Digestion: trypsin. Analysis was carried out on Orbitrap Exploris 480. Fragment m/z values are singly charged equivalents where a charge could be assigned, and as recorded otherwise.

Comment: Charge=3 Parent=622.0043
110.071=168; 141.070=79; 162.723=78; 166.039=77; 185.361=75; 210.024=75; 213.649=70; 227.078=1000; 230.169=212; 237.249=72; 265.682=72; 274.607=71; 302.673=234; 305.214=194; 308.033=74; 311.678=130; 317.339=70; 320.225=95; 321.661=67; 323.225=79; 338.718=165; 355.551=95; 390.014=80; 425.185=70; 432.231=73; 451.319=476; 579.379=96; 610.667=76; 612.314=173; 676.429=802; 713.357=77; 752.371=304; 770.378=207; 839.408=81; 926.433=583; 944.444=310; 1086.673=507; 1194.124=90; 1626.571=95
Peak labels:
  451.319 y1
  579.379 y2
  676.429 y3
  338.718 y3++
  612.314 b2
  713.357 b3
  770.378 b4
  944.444 b6
  752.371 b4-H2O
  839.408 b5-H2O
  926.433 b6-H2O
  305.214 whole tag
Proposed peptide: (tmtpro)-FC(cam)TGSSIMPQK(tmtpro)
P(correct): 99%
Formula: C69[13C]14H136N16[15N]4O23S2 | Share of listed intensity explained: 47%